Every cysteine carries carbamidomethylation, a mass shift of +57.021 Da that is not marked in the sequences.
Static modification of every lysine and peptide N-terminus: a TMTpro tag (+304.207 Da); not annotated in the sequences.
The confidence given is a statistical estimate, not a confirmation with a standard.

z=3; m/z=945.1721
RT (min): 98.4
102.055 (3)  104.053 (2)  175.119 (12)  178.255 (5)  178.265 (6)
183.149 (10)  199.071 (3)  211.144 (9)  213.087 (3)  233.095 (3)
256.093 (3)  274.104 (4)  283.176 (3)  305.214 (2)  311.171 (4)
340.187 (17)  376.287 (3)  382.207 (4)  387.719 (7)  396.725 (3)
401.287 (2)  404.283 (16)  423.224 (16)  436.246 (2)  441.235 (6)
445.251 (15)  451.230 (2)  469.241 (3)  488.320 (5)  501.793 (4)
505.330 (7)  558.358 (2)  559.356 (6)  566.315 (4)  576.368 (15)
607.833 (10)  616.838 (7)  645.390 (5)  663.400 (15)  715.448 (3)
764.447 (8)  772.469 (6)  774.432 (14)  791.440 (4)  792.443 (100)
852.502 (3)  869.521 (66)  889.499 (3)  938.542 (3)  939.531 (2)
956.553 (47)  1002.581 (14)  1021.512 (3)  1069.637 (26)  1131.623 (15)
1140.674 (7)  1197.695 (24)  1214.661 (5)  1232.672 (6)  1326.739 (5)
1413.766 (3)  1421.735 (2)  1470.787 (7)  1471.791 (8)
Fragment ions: 102.055 is imm. E | 104.053 is imm. M | 175.119 is y(1) | 183.149 is internal PL-CO | 211.144 is internal PL | 233.095 is internal TM | 256.093 is internal GSE-H2O | 274.104 is internal GSE | 305.214 is tag ion | 311.171 is internal PGGV | 340.187 is internal EPL | 376.287 is a(1) | 382.207 is internal PGGVA | 401.287 is y(3) | 404.283 is b(1) | 441.235 is internal PLET | 469.241 is internal PGGVAS | 488.320 is y(4) | 505.330 is b(2) | 558.358 is b(3)-H2O | 559.356 is y(5) | 576.368 is b(3) | 645.390 is b(4)-H2O | 663.400 is b(4) | 715.448 is y(7) | 764.447 is a(5) | 772.469 is y(8) | 774.432 is b(5)-H2O | 792.443 is b(5) | 852.502 is y(9)-NH3 | 869.521 is y(9) | 889.499 is b(6) | 938.542 is y(10)-H2O | 939.531 is y(10)-NH3 | 956.553 is y(10) | 1002.581 is b(7) | 1069.637 is y(11) | 1131.623 is b(8) | 1140.674 is y(12) | 1197.695 is y(13) | 1214.661 is b(9)-H2O | 1232.672 is b(9) | 1326.739 is y(14) | 1413.766 is y(15) | 1470.787 is y(16) | 1471.791 is y(16) isotope
Assignment: VTASEPLETMGSEGALSPGGVASLLR [99%]
Calculated mass: 2832.4864 Da; Mass error: +2.9 ppm; Share of listed intensity explained: 84%; Cleavages seen: 23 of 25; Protein match: Complement C4-B (C4b, P01029); Species: Mus musculus

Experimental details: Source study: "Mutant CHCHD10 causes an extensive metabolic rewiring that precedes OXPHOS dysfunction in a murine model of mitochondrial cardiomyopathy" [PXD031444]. This one is from Mus musculus. Experimental condition: material: heart. Enzyme: trypsin. Spectra from Orbitrap Fusion Lumos, fragmentation method HCD.